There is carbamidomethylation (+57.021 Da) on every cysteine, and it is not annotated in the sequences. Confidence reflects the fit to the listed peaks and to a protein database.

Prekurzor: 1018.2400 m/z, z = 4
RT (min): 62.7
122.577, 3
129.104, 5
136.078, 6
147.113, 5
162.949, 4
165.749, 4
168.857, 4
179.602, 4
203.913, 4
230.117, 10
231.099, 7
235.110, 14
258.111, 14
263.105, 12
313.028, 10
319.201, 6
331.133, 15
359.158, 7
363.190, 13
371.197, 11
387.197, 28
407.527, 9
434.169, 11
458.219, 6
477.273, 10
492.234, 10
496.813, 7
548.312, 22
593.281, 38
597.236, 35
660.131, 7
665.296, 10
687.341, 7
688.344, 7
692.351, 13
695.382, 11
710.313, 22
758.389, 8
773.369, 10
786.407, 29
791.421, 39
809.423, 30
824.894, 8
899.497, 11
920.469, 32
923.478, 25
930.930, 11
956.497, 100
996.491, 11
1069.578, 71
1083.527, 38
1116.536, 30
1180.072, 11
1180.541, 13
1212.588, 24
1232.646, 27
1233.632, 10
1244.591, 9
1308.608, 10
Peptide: KQEETAVLEEDSADWEKELQQELQEYEVVTESEK selected as M+1
Probability correct: 90%
Elemental formula: C174H270N42O70; Monoisotopic mass: 4067.8859 Da; Stretches of unproven order: K1-A6, E9-Q20, Q21-E22, L23-E25, S32-E33
Peak identities: 147.11 = y1, 363.19 = y3, 492.23 = y4, 593.28 = y5, 692.35 = y6, 791.42 = y7, 920.47 = y8, 1083.53 = y9, 687.34 = b6, 786.41 = b7, 899.50 = b8, 1180.07 = b20^2, 1308.61 = b22^2, 129.10 = y1-H2O, 371.20 = int ELQ, 136.08 = imm. Y, 688.34 = b6 13C

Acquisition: Organism(s): Homo sapiens. Fragmentation mode: HCD.